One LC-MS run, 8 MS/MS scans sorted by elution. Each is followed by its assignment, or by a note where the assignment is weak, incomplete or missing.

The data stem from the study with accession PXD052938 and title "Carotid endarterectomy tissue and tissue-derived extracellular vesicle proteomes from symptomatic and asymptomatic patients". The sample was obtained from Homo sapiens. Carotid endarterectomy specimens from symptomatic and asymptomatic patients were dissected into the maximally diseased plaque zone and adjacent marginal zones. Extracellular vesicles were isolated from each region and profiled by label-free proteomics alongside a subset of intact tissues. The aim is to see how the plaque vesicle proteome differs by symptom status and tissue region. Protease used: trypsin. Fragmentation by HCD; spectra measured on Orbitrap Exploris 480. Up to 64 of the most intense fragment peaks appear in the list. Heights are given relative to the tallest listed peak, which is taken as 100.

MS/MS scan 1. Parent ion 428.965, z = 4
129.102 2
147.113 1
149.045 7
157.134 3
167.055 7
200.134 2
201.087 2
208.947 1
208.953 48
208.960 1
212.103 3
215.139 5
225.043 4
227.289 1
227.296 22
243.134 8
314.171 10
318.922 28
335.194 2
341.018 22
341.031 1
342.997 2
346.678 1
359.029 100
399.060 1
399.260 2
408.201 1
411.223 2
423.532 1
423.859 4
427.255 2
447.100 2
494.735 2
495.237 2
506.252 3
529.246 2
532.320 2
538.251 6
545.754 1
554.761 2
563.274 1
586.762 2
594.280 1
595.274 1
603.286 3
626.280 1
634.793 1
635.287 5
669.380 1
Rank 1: LEAIPNSGM[+15.9949]DHTQRK, probability 99%
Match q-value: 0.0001
What each peak is:
y1-H2O 129.102
y1 147.113
a2 215.139
b2 243.134
b3 314.171
y5++ 335.194
a4 399.260
b4 427.255
y8++ 494.735
y8++ iso1 495.237
y9-CH4SO++ 506.252
y9-H2O++ 529.246
y4 532.320
y9++ 538.251
y10-CH4SO++ 563.274
y10-NH3++ 586.762
y10++ 595.274
y11-H2O++ 634.793
y11-NH3++ 635.287
y5 669.380

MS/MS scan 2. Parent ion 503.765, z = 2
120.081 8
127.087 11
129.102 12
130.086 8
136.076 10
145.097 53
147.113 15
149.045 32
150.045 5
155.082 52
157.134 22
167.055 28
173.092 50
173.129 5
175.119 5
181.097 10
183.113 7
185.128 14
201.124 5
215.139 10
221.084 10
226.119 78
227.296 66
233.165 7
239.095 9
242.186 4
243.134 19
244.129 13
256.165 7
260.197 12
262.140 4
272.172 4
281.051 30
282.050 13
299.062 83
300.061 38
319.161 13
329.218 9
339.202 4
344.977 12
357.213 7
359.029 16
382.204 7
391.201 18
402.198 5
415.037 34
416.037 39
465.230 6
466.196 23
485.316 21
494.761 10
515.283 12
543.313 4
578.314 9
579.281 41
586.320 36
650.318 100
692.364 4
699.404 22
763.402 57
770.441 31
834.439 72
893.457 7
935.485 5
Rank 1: ATALAIM[+15.9949]GDK, probability 99%
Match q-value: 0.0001
What each peak is:
y1-H2O 129.102
y1-NH3 130.086
a2 145.097
y1 147.113
b2-H2O 155.082
int AL-CO 157.134
b2 173.092
int AL 185.128
b3-H2O 226.119
b3 244.129
int ALA 256.165
y2 262.140
y3 319.161
a4 329.218
b4-H2O 339.202
b4 357.213
y7++ 382.204
y4-CH4SO 402.198
y4 466.196
precursor-H2O++ 494.761
y5-CH4SO 515.283
y5 579.281
y6-CH4SO 586.320
y6 650.318
y7-CH4SO 699.404
y7 763.402
y8-CH4SO 770.441
y8 834.439
y9 935.485

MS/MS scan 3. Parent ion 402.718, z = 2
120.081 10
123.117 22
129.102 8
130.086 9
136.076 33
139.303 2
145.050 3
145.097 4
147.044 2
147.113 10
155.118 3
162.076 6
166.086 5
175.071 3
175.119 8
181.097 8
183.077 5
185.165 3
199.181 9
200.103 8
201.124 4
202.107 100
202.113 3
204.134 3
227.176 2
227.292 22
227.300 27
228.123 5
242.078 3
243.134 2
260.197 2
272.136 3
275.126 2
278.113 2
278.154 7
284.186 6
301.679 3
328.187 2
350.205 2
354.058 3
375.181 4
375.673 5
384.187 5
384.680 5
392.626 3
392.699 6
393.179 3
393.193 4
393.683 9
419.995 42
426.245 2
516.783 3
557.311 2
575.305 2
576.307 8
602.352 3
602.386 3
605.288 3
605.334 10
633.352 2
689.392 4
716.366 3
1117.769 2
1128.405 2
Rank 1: DLVQAMK, probability 75%
What each peak is:
y1-H2O 129.102
y1-NH3 130.086
y1 147.113
a2 201.124
y2 278.154
b3 328.187

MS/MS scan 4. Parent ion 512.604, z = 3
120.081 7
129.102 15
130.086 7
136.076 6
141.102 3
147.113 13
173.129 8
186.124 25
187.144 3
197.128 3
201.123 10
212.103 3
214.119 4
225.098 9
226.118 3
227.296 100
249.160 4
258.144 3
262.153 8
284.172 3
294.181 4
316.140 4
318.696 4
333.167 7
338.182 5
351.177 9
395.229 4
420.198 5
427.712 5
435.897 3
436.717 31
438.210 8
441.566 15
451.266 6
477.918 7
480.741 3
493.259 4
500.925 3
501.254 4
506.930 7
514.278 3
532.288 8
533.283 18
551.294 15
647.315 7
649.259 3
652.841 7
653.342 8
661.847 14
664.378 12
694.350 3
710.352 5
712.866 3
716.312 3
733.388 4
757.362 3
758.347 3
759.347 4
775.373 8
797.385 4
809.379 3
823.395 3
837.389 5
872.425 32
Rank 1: NVHSILPQDHTFK, probability 99%
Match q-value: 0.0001
What each peak is:
Imm-F 120.081
y1-H2O 129.102
y1-NH3 130.086
y1 147.113
int SI-CO 173.129
a2 186.124
int SI 201.123
b2 214.119
int HS 225.098
int PQ 226.118
y2 294.181
b3-H2O 333.167
int HSI 338.182
b3 351.177
y3 395.229
b4-H2O 420.198
y7-H2O++ 427.712
y7++ 436.717
b4 438.210
y11+++ 441.566
int HSIL 451.266
y8++ 493.259
precursor-NH3+++ 506.930
y4-H2O 514.278
y4 532.288
b5-H2O 533.283
b5 551.294
y5 647.315
y11-H2O++ 652.841
y11-H2O++ iso1 653.342
y11++ 661.847
b6 664.378
y6-H2O 757.362
y6-NH3 758.347
y6 775.373
y7 872.425

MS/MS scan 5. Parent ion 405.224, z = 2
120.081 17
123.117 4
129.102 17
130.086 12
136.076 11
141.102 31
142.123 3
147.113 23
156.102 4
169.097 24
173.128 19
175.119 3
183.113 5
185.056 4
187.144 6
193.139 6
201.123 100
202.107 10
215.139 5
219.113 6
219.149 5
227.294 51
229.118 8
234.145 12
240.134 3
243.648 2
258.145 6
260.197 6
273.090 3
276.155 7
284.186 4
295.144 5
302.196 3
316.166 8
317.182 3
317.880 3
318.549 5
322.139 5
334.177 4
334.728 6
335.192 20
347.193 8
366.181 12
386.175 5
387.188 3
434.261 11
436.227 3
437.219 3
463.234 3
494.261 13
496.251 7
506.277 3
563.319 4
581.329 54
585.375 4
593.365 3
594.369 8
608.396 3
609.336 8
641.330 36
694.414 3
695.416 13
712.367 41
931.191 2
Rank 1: DIFVTSK, probability 99%
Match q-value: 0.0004
What each peak is:
Imm-F 120.081
y1-H2O 129.102
y1-NH3 130.086
y1 147.113
a2 201.123
b2 229.118
y2 234.145
y3-H2O 317.182
y3 335.192
y4 434.261
y5-H2O 563.319
y5 581.329
y6 694.414

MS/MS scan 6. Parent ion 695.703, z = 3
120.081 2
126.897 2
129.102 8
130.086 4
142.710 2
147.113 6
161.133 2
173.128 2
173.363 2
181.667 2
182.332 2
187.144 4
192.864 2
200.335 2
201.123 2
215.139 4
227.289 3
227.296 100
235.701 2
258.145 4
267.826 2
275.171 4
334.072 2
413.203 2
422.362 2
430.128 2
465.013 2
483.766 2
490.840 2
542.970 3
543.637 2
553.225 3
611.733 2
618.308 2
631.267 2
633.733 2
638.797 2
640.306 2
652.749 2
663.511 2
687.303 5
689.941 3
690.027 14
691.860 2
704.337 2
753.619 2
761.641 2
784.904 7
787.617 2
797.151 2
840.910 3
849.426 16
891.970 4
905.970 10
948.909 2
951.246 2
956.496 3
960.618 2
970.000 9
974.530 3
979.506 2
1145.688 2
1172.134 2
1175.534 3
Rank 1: not identified

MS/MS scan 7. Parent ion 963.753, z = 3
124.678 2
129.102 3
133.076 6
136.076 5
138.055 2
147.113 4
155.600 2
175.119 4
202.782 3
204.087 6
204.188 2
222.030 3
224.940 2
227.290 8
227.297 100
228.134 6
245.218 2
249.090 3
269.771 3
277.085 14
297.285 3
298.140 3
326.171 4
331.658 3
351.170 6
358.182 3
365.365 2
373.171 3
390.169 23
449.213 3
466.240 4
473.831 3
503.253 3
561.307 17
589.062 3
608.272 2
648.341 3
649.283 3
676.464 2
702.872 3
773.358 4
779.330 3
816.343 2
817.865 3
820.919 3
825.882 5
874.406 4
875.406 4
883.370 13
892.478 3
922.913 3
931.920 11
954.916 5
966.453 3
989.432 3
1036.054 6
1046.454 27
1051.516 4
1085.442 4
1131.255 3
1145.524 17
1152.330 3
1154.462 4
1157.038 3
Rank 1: unknown

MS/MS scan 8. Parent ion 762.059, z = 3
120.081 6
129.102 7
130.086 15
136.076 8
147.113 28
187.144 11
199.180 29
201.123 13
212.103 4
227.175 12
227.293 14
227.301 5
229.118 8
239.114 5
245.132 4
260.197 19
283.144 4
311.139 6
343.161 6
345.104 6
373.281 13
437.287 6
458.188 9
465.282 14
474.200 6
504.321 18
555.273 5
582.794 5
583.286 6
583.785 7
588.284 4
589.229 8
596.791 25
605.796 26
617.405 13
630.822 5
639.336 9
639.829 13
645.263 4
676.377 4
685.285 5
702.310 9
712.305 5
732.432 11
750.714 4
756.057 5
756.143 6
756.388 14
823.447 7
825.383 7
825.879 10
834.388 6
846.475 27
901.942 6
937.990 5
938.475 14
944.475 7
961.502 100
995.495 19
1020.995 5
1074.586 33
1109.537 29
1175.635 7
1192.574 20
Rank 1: none found